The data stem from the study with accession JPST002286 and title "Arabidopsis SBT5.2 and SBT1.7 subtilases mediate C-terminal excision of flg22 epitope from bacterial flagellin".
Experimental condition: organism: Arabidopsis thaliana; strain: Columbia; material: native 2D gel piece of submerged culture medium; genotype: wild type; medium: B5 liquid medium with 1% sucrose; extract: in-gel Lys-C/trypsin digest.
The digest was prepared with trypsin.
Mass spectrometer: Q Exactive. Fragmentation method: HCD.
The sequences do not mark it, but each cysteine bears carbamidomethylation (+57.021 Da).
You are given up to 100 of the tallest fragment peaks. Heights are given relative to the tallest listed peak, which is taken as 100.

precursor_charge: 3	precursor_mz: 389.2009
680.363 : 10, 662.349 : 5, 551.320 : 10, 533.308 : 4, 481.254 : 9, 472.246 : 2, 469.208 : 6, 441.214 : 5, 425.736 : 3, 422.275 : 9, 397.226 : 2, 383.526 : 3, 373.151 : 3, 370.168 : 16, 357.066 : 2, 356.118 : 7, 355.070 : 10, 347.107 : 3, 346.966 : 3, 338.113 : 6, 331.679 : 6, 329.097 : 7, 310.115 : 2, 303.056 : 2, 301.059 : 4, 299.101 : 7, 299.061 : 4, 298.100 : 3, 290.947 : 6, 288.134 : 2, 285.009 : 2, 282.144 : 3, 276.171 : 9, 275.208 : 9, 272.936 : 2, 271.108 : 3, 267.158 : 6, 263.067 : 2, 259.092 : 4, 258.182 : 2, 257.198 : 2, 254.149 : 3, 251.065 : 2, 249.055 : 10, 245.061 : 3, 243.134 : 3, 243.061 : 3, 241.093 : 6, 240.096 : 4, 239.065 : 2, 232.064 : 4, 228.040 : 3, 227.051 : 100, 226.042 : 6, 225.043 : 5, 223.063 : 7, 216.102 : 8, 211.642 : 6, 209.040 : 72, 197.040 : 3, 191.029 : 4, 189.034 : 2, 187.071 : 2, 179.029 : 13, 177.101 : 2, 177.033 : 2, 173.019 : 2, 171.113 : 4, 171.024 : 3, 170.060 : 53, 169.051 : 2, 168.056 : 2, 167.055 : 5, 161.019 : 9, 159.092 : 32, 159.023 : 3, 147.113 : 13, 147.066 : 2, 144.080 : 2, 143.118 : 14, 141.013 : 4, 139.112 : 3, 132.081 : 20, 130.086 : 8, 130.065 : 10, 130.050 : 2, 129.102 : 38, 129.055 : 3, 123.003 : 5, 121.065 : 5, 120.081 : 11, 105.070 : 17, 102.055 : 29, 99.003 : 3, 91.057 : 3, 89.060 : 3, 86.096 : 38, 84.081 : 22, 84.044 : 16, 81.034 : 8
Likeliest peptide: WEGLEEFKK (99%)
PTMs: none
Formula: C55H80N12O16
Calculated monoisotopic mass: 1164.5815 Da
Precursor mass error: -0.6 ppm
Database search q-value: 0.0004
Neutral mass: 1164.581 Da
Order not fixed by the main ion series: W1-E2
Matched peaks: [(86.096, "imm L/I"), (129.102, "y1-H2O"), (159.092, "imm W"), (102.055, "imm E"), (84.081, "imm K-NH3"), (84.044, "imm E-H2O"), (147.113, "y1"), (120.081, "imm F"), (551.320, "y4"), (680.363, "y5"), (275.208, "y2"), (422.275, "y3"), (481.254, "y8-H2O 2+"), (130.086, "y1-NH3"), (331.679, "y5-H2O 2+"), (267.158, "y4-H2O 2+"), (211.642, "y3 2+"), (662.349, "y5-H2O"), (533.308, "y4-H2O"), (383.526, "prec-NH3 3+"), (425.736, "y7 2+"), (373.151, "b3"), (257.198, "y2-H2O"), (288.134, "a2"), (258.182, "y2-NH3"), (397.226, "y6 2+")]